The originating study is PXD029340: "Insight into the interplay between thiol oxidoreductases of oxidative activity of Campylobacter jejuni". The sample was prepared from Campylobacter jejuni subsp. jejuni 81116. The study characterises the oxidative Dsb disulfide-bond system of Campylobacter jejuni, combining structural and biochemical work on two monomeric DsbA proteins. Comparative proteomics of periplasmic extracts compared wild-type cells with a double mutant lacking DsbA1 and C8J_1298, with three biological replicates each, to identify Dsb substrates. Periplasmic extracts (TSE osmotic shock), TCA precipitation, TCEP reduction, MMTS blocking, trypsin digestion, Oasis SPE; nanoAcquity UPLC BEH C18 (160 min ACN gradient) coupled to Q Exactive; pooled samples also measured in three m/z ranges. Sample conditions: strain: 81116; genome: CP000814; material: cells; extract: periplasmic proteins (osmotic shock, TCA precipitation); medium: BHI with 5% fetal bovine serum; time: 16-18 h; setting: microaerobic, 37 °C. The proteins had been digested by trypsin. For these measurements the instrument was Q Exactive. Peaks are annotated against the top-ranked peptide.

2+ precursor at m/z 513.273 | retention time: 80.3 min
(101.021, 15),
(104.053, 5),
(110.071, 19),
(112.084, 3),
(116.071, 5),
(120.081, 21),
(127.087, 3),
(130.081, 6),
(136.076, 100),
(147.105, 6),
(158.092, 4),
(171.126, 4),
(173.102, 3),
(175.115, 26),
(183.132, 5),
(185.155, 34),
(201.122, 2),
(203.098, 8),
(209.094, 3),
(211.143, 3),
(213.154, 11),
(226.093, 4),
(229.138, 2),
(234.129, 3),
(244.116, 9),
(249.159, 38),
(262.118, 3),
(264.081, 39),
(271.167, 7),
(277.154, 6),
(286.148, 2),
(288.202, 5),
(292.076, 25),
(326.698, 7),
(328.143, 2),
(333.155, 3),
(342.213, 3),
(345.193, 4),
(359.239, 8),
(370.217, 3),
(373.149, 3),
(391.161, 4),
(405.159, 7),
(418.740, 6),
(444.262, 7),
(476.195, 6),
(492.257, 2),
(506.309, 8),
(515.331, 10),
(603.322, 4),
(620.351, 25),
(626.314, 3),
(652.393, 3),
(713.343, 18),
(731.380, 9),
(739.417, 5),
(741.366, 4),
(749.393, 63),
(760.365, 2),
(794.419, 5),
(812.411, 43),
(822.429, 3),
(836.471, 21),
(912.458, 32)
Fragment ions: 288.202 y2 | 359.239 y3 | 506.309 y4 | 620.351 y5 | 749.393 y6 | 912.458 y7 | 277.154 b2 | 158.092 y1-NH3 | 342.213 y3-NH3 | 603.322 y5-NH3 | 731.380 y6-H2O | 249.159 a2 | 262.118 int. NF | 333.155 int. NFA | 373.149 int. ENF-H2O | 391.161 int. ENF | 120.081 imm. F | 136.076 imm. Y
Best candidate: LYENFALR
Confidence in the match: firm, 99%
PTMs: none
Monoisotopic mass: 1024.5342 Da
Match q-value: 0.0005
Organism: Campylobacter jejuni
Neutral mass: 1024.531 Da
Order not shown by the fragments: L7-R8